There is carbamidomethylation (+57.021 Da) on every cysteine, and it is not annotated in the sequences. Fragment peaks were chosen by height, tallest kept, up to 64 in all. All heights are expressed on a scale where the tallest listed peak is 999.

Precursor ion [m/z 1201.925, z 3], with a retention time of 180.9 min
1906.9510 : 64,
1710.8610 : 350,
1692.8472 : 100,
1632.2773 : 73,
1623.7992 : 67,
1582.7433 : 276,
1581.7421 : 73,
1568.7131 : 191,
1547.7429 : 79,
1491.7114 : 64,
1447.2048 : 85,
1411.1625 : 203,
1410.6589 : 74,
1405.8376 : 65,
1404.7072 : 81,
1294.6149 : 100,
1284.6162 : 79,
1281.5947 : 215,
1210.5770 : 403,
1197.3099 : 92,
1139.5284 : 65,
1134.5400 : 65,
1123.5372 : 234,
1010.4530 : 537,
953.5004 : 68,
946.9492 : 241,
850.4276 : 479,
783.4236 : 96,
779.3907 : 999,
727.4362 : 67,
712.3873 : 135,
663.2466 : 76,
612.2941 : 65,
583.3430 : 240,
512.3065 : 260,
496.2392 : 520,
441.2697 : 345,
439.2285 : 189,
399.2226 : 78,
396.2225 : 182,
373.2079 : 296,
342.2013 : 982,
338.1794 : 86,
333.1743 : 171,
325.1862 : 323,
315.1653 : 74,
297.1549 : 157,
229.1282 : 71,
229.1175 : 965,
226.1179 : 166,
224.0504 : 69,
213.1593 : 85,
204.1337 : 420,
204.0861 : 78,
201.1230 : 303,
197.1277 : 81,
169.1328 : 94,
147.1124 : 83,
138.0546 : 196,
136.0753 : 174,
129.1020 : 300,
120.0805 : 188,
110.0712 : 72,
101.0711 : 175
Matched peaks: y7 (779.3907), b3 (342.2013), b2 (229.1175), y9 (1010.4530), y4 (496.2392), y8 (850.4276), y2 (204.1337), y11 (1210.5770), b16 (1710.8610), b4 (441.2697), internal-PVQ (325.1862), a2 (201.1230), y1-H2O (129.1020), b5 (512.3065), y18^2 (946.9492), b6 (583.3430), y10 (1123.5372), y12 (1281.5947), y15 (1568.7131), imm(F) (120.0805), imm(Q) (101.0711), imm(Y) (136.0753), y3 (333.1743), b7 (712.3873), b16-H2O (1692.8472), b8 (783.4236), internal-PV-CO (169.1328), internal-HLS (338.1794), internal-LV (213.1593), y1 (147.1124), internal-PV (197.1277), y24-H2O^2 (1284.6162), y3-H2O (315.1653), y13 (1410.6589), y30^2 (1581.7421), imm(H) (110.0712), internal-PVQGTE (612.2941)
Candidate sequences:
1) DLLVAAEAFSELNHLSPVQGTEASLCAPSVYEGK at M+1 [90%]
Modifications: only the fixed ones
Chemical formula: C158H248N40O54S
Calculated monoisotopic mass: 3601.7610 Da
Intensity explained: 77%
Protein match: Protein ELYS (AHCTF1, Q8WYP5)
Taxon: Homo sapiens
Neutral mass: 3602.753 Da (M+1 peak)
Order taken from the database: D1-L2, F9-S16, P17-Q19, G20-T21, P28-V30

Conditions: The sample comes from Homo sapiens. Conditions of this sample: method: strong cation exchange fractionation; extract: strong cation exchange peptide fraction; fraction: SCX fraction 5. The sample was digested using trypsin. MS2 fragmentation method: HCD.